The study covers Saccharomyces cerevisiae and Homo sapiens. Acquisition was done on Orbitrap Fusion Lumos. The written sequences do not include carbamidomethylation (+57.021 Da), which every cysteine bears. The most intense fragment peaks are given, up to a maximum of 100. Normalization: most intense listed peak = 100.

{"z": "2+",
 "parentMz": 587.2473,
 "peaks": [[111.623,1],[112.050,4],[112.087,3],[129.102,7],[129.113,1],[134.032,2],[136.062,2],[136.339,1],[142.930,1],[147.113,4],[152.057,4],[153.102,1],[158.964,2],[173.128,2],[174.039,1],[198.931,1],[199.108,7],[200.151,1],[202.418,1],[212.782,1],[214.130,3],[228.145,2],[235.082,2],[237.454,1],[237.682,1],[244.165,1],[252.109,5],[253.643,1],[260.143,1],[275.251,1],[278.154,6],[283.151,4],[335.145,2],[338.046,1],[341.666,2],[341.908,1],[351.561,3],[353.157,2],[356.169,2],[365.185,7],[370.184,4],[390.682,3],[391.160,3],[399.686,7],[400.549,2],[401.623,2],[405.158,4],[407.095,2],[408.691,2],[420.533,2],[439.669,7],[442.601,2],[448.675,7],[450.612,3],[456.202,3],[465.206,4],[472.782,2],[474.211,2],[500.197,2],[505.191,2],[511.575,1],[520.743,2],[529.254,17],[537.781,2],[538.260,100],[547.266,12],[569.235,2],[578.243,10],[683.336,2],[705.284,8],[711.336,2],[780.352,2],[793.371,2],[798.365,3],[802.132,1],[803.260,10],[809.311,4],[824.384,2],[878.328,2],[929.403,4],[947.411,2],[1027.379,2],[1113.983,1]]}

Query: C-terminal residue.
Lysine (K).

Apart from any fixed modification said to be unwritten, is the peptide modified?
Yes, as follows: phosphorylation on S3.

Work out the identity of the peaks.
* 147.113 = y1 +K
* 278.154 = y2 +M
* 365.185 = y3 +S
* 793.371 = y7
* 214.130 = b2 +RG
* 809.311 = b7
* 405.158 = b7++
* 448.675 = b8++ +S
* 1027.379 = b9 +M
* 129.102 = y1-H2O
* 260.143 = y2-H2O
* 500.197 = y9-H2O++
* 283.151 = b3-H3PO4
* 711.336 = b7-H3PO4
* 356.169 = b7-H3PO4++
* 798.365 = b8-H3PO4
* 878.328 = b8-H2O
* 399.686 = b8-H3PO4++
* 439.669 = b8-H2O++
* 929.403 = b9-H3PO4
* 465.206 = b9-H3PO4++
* 505.191 = b9-H2O++
* 129.113 = a1
* 538.260 = parent-H3PO4++
* 578.243 = parent-H2O++
* 112.087 = Imm-R-NH3

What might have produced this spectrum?
RGS[Phospho]FSGHSMK
Confidence: 95%
Runners-up: RGSFS[Phospho]GHSMK (5%)

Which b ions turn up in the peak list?
b2, b7, b8 and b9.

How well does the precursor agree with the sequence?
Theory gives m/z 587.2472; the error is then +0.2 ppm.

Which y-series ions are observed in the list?
y1, y2, y3 and y7.

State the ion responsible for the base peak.
It is parent-H3PO4++ at m/z 538.260: the whole peptide after loss of phosphoric acid.